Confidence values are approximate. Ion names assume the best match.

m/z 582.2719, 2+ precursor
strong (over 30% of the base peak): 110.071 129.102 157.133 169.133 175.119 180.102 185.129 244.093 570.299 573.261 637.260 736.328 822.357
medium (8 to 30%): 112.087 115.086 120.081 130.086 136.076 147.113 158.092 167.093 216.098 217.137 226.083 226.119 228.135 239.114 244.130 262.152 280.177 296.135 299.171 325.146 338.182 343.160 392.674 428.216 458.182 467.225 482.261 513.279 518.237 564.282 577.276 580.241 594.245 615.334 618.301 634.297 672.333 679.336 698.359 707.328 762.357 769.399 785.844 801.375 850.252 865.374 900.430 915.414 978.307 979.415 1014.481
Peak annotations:
129.10  y1-H2O
130.09  y1-NH3
147.11  y1
157.13  a2
185.13  b2
244.13  y2-H2O
299.17  b3
343.16  internal NEV
428.22  b4
573.26  precursor-H2O^2+
580.24  y5
637.26  y6
672.33  y7-CH4SO
736.33  y7
801.38  y8-CH4SO
865.37  y8
915.41  y9-CH4SO
979.42  y9
Possible peptides:
1) ALNEVGGNM[+15.9949]DK [0.99]
Intensity explained: 41%
Bonds covered: 6 of 10
Measured neutral mass: 1162.529 Da

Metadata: Digestion: trypsin. Spectra from Orbitrap Exploris 480, fragmentation method HCD.